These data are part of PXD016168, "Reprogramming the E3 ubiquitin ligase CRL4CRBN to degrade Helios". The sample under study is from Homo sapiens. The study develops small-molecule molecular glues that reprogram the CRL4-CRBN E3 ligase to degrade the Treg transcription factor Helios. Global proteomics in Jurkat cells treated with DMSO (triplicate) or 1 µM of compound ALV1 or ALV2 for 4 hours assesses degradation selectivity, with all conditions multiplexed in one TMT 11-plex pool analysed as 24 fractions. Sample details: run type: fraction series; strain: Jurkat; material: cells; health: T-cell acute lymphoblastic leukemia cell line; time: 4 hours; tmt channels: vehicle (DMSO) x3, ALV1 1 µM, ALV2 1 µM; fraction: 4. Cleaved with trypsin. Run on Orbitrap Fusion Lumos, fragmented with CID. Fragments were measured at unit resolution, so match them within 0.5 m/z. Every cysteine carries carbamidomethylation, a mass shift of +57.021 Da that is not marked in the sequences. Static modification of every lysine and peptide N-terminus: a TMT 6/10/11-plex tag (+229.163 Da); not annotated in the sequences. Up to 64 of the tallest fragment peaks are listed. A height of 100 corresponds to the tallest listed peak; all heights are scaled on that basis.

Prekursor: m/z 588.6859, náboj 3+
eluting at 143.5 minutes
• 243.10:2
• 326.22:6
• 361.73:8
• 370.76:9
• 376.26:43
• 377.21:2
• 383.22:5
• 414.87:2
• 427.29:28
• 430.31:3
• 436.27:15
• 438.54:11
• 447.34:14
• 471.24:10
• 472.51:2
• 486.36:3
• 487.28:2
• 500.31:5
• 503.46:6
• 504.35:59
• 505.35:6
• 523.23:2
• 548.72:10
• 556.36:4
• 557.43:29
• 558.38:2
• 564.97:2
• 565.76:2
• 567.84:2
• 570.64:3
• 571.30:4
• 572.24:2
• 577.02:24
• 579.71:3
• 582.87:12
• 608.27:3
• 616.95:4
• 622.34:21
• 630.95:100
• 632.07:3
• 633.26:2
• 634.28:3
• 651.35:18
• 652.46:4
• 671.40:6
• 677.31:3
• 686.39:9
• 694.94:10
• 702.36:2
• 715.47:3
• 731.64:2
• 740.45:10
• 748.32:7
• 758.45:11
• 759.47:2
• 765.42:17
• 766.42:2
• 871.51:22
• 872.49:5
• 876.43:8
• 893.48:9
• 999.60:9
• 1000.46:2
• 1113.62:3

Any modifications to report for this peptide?
No, none to report.

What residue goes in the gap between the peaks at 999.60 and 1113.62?
They sit 114.02 apart, and that matches asparagine (N) (residue mass 114.04).

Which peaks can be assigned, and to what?
mz,ion
376.26,y1+ +K
504.35,y2+ +Q
651.35,y3+ +F
326.22,y3++
765.42,y4+ +N
383.22,y4++
893.48,y5+ +Q
447.34,y5++
471.24,b3+ +GAL
671.40,b5+ +LS
758.45,b6+ +S
871.51,b7+ +I
436.27,b7++
999.60,b8+ +Q
500.31,b8++
1113.62,b9+ +N
557.43,b9++
630.95,b10++ +F
486.36,y2-H2O+
876.43,y5-NH3+
740.45,b6-H2O+
370.76,b6-H2O++
427.29,b7-H2O++
556.36,a4+
622.34,b10-H2O++ or b10-NH3++
694.94,b11++ or y10-H2O++
582.87,precursor-H2O+++
377.21,y1+ 13C
505.35,y2+ 13C
652.46,y3+ 13C
759.47,b6+ 13C
766.42,y4+ 13C
872.49,b7+ 13C
1000.46,b8+ 13C

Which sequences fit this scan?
{"GALLSSIQNFQK": "confident, 99%"}